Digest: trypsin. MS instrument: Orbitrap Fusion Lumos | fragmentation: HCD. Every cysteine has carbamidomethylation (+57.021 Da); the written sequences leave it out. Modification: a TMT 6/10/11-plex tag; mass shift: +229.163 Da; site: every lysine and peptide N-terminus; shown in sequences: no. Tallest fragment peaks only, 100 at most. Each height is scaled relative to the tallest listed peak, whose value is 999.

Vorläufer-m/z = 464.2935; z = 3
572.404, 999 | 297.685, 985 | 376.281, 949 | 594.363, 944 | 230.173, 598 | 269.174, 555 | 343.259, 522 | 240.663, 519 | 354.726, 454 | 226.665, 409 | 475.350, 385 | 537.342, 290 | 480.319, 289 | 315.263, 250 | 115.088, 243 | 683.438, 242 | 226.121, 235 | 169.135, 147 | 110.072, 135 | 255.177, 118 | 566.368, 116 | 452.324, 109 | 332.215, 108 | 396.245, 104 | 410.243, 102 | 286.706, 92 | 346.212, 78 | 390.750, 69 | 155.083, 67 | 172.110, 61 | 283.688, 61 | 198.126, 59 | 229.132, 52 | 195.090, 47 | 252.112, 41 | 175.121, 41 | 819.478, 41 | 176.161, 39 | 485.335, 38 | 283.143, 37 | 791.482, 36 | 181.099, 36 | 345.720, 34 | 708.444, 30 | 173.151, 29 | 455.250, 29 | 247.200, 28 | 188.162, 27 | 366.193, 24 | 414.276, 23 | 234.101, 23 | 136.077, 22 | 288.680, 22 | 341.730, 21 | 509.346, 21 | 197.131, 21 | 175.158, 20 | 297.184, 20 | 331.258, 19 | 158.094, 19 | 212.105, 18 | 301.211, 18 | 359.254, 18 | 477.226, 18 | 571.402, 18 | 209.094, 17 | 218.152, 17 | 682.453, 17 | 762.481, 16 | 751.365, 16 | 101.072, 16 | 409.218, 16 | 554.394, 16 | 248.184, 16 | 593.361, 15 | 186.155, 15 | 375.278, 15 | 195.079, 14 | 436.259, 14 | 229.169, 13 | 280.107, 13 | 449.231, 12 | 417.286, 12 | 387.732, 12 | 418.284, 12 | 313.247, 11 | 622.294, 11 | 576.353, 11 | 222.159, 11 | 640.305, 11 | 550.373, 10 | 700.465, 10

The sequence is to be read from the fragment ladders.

In neutral form, the 3+ precursor at m/z 464.2935 has a mass of 1389.859 Da.

y ladder as read from the C-terminus, with water plus a proton (19.018) as the base:
y1 376.281: +357.263 = K(+229.16)
y2 475.350: +99.069 = V
y3 572.404: +97.054 = P
y4 700.465: +128.061 = Q
From the last y ion to the whole peptide (MH+): 690.40 = an unread stretch

b ions in order from the N-terminus, measured from a proton (1.007):
b1 343.259: +342.252 = L/I with the terminal +229.16
b2 480.319: +137.060 = H
b3 537.342: +57.023 = G
b4 594.363: +57.021 = G
b6 819.478: +225.115 = perhaps P + Q (order unknown)
From the end of the b ladder to the whole peptide (MH+, less water): 553.38 = an unread stretch

Given the precursor mass, the b ion at 594.363 and the y ion at 700.465 break bonds that are 97.05 apart: P

LHGGPQPVK matches; calculated mass 1389.850 Da. These steps cannot tell L from I.

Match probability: 99%
Peak assignments:
572.404	y3
297.685	b4²⁺
376.281	y1
594.363	b4
230.173	intact tag
269.174	b3²⁺
343.259	b1
240.663	b2²⁺
475.350	y2
537.342	b3
480.319	b2
315.263	a1
683.438	y4-NH3
226.121	int(PQ)
169.135	int(PV-CO)
110.072	immonium H
566.368	a4
452.324	a2
410.243	b6²⁺
286.706	y3²⁺
346.212	b5²⁺
390.750	y5-NH3²⁺
155.083	int(GP)
198.126	int(PQ-CO)
195.090	int(HG)
252.112	int(HGG)
819.478	b6
283.143	int(GPQ)
791.482	a6
288.680	b4-H2O²⁺
509.346	a3
197.131	int(PV)
212.105	int(GGP)
359.254	y1-NH3
682.453	y4-H2O
101.072	immonium Q
554.394	y3-H2O
576.353	b4-H2O
700.465	y4